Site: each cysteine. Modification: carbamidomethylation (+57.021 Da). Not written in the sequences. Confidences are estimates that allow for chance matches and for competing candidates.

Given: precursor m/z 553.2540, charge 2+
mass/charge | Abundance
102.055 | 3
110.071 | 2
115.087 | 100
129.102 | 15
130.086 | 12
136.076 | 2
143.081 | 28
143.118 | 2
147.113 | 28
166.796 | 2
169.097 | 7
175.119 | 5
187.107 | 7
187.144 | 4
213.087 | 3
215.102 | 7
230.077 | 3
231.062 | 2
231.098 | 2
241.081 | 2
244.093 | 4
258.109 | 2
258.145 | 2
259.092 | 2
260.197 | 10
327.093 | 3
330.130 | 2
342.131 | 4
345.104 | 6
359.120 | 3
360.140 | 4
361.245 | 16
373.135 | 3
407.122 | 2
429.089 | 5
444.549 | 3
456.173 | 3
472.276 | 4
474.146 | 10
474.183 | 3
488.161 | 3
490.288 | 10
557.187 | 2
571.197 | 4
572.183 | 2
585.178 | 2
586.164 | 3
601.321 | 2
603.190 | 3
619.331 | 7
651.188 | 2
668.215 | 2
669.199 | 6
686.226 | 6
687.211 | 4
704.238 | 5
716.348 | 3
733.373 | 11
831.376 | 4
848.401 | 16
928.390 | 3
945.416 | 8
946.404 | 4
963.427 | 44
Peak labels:
  147.113 y1
  260.197 y2
  361.245 y3
  490.288 y4
  619.331 y5
  733.373 y6
  848.401 y7
  963.427 y8
  143.081 b1
  258.109 b2
  373.135 b3
  129.102 y1-H2O
  130.086 y1-NH3
  472.276 y4-H2O
  601.321 y5-H2O
  716.348 y6-NH3
  831.376 y7-NH3
  945.416 y8-H2O
  946.404 y8-NH3
  115.087 a1
  213.087 internal-ET-H2O
  230.077 internal-DN
  231.062 internal-DD
  231.098 internal-ET
  241.081 internal-EE-H2O
  244.093 internal-NE
  259.092 internal-EE
  342.131 internal-EET-H2O
  345.104 internal-DDN
  359.120 internal-DNE
  360.140 internal-EET
  474.146 internal-DDNE
  474.183 internal-NEET
  488.161 internal-DNEE
  102.055 immonium E
Proposed sequence: (+43.01)-VDDNEETIK [99%]
Mods: carbamylation on the N-terminus
Chemical formula: C44H72N12O21
Share of listed intensity explained: 79%
Neutral mass: 1104.493 Da

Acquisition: Sample: Homo sapiens. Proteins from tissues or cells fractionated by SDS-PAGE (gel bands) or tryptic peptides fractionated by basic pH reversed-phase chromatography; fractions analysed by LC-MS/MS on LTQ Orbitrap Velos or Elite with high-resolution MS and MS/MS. Conditions of this sample: clinical group: histologically normal; time: adult; material: adrenal gland; extract: basic reversed-phase peptide fractionation; method: basic reversed-phase fractionation, LTQ Orbitrap Velos; fraction: 22. Proteins were subjected to digestion with trypsin. Peptides were fragmented with HCD.